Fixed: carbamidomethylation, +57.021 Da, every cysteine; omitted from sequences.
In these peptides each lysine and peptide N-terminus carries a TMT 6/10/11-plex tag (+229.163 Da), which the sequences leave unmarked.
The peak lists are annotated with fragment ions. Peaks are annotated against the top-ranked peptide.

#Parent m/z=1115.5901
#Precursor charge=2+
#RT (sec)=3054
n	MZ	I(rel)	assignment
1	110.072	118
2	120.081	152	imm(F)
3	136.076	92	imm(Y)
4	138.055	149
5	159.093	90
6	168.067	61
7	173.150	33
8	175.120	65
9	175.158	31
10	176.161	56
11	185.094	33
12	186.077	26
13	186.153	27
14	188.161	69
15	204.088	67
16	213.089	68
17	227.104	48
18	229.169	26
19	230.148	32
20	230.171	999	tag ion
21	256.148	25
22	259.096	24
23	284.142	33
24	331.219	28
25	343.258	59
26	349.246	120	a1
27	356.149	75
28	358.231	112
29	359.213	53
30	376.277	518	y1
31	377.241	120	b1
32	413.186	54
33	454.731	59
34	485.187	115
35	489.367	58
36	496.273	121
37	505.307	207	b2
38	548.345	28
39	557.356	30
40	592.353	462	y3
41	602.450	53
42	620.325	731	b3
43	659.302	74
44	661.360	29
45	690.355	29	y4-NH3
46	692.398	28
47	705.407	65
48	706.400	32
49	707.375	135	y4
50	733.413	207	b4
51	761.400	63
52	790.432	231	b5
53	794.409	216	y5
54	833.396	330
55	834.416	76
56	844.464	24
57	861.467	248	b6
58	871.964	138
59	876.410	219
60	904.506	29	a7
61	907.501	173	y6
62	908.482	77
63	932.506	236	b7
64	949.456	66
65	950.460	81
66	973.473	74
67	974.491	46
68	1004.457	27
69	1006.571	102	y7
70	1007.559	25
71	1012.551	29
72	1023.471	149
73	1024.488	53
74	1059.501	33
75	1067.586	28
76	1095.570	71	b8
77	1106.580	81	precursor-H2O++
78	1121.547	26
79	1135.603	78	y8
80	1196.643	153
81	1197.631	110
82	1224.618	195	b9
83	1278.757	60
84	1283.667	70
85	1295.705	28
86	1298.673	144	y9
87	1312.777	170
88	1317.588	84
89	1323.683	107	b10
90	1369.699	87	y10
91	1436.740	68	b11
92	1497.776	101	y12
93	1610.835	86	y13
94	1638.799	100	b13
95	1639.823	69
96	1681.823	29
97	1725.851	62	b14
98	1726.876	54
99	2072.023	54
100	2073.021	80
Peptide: FQDLGAAYEVLSDSEK
How sure: 0.99
Formula: C94[13C]8H158N20[15N]2O33; Calculated monoisotopic mass: 2229.1571 Da; Error: +3.8 ppm; Matched intensity: 57%; Cleavages seen: 15 of 15; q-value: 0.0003; Order taken from the database: none

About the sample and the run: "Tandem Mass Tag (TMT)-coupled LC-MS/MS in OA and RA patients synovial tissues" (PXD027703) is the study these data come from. Source species: Homo sapiens. Sample details: run type: fraction series; material: synovial tissue; mixed groups: rheumatoid arthritis pools and osteoarthritis pools; extract: high pH reversed-phase peptide fraction. Digestion of the proteins employed trypsin. MS/MS on Q Exactive, fragmentation by HCD.